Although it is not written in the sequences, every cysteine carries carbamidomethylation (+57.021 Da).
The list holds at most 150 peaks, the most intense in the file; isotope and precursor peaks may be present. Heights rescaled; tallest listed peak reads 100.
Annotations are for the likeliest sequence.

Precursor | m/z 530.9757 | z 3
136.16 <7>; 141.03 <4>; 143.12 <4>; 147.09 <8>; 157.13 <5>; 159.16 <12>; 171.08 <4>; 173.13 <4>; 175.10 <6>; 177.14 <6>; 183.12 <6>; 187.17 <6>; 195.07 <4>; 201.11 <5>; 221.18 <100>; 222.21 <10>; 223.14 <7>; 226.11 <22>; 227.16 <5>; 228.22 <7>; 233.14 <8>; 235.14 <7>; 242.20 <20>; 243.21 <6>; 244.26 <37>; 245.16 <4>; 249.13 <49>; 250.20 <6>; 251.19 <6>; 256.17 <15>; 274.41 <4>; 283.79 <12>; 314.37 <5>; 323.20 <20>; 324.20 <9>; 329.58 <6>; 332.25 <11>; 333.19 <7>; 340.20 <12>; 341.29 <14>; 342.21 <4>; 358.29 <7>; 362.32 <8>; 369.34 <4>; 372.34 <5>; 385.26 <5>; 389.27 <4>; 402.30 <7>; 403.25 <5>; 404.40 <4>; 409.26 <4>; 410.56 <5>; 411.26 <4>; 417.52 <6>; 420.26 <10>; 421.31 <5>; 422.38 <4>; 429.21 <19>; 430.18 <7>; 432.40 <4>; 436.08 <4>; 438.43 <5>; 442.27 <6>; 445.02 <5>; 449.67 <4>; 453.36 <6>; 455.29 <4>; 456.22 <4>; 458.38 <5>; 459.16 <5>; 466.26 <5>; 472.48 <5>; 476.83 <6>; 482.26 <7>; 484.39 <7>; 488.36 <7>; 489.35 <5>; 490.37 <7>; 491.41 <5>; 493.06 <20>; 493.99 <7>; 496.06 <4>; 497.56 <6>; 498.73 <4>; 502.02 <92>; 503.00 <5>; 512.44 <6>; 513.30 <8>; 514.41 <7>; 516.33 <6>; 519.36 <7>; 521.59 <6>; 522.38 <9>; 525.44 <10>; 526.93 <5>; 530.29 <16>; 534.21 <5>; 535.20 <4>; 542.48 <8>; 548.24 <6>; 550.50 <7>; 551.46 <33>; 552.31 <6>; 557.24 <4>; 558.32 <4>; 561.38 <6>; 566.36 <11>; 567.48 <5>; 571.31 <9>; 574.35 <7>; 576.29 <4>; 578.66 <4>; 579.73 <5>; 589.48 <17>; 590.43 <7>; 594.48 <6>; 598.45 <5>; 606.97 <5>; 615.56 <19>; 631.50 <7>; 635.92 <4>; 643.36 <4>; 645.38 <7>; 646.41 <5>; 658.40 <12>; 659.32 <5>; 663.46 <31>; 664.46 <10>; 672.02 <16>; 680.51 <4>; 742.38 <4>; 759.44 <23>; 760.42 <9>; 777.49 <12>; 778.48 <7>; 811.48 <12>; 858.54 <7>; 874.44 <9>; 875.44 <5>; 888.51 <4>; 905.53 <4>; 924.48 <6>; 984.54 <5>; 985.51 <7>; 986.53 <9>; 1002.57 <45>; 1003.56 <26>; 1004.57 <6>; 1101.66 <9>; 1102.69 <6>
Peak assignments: 147.09 y1 | 221.18 a2 | 226.11 y2-H2O | 244.26 y2 | 249.13 b2 | 283.79 y5 2+ | 332.25 y6 2+ | 362.32 b3 | 372.34 y3 | 429.21 y4 | 430.18 y4 isotope | 490.37 b4 | 502.02 y9 2+ | 513.30 b9 2+ | 551.46 y10 2+ | 566.36 y5 | 567.48 y5 isotope | 571.31 b5-H2O | 589.48 b5 | 590.43 b5 isotope | 615.56 y11 2+ | 663.46 y6 | 664.46 y6 isotope | 672.02 y12 2+ | 777.49 y7 | 778.48 y7 isotope | 905.53 y8 | 1002.57 y9 | 1003.56 y9 isotope | 1101.66 y10 | 1102.69 y10 isotope
Leading candidate: TFIKVPQNPHGKPK
Reliability: high
PTMs: none
Elemental formula: C74H119N21O18
Precursor mass error: +0.7 ppm
Share of listed intensity explained: 46%
Bonds covered: 12 of 13
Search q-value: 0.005
Taxon: Mus musculus

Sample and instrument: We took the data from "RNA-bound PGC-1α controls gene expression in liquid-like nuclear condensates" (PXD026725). Taxon: Mus musculus. The digestion used trypsin. The fragment scans are low resolution (about ±0.5 m/z).